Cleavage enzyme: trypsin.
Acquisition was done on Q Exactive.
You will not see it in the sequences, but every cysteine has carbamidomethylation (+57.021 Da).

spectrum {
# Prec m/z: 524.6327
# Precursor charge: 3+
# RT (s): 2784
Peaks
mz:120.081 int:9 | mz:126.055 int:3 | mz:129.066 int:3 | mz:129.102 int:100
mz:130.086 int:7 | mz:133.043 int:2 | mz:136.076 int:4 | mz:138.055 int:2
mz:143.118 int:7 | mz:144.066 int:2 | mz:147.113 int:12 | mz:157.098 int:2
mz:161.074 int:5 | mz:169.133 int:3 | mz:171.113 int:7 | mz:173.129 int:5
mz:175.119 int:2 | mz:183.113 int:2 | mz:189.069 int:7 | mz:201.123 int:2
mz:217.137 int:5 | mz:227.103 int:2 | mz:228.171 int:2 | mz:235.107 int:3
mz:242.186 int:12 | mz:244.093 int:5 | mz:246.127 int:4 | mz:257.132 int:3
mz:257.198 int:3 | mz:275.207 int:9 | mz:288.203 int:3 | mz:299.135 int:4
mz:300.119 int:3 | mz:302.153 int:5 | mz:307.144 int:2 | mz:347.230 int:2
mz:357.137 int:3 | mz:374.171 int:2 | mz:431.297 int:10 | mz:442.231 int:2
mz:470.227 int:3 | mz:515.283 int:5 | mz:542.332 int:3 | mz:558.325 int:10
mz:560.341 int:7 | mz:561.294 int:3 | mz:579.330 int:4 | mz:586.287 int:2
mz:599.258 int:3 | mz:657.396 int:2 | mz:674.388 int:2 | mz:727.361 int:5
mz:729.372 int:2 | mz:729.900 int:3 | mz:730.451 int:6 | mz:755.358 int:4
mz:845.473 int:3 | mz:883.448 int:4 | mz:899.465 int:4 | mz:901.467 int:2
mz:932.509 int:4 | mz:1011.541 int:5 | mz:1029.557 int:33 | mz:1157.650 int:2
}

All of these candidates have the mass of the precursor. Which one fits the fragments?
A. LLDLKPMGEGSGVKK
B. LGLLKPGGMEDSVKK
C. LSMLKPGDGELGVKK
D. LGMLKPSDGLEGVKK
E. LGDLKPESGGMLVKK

Option D.

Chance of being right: 99%
Ion assignments: 147.113 y1 | 275.207 y2 | 431.297 y4 | 560.341 y5 | 730.451 y7 | 845.473 y8 | 932.509 y9 | 1029.557 y10 | 515.283 y10++ | 1157.650 y11 | 579.330 y11++ | 729.900 y14++ | 171.113 b2 | 302.153 b3 | 899.465 b9 | 129.102 y1-H2O | 130.086 y1-NH3 | 257.198 y2-H2O | 542.332 y5-H2O | 1011.541 y10-H2O | 143.118 a2 | 300.119 internal PSD | 470.227 internal PSDGL